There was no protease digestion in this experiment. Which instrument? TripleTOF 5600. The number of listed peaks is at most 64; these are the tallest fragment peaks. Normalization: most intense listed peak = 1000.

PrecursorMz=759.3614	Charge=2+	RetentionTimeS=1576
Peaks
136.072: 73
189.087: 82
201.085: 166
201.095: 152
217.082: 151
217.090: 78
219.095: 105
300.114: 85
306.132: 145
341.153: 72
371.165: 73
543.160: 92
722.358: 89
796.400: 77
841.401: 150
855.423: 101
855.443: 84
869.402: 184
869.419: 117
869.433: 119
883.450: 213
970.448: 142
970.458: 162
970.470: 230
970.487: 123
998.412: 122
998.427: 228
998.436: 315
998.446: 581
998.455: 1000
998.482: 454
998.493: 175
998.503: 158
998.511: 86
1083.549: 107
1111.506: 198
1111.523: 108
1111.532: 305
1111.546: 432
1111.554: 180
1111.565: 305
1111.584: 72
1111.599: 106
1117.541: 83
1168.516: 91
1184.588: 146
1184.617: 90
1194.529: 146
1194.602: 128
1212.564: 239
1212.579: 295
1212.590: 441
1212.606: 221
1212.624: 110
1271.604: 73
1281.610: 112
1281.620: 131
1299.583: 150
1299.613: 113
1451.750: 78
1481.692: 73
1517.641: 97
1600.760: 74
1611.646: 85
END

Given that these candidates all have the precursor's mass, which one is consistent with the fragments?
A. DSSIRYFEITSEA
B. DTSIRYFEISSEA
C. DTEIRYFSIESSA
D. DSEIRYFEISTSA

A - DSSIRYFEITSEA. b and y ions matched: 8 for A, 5 for B, 1 for C and 0 for D.

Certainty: confident, 99%
Assignments:
y2 219.095
y3 306.132
b6 722.358
b7 869.419
b8 998.455
b9 1111.546
b10 1212.590
b11 1299.613
y2-18 201.085
b10-18 1194.602
b11-18 1281.610
a8 970.470
a9 1083.549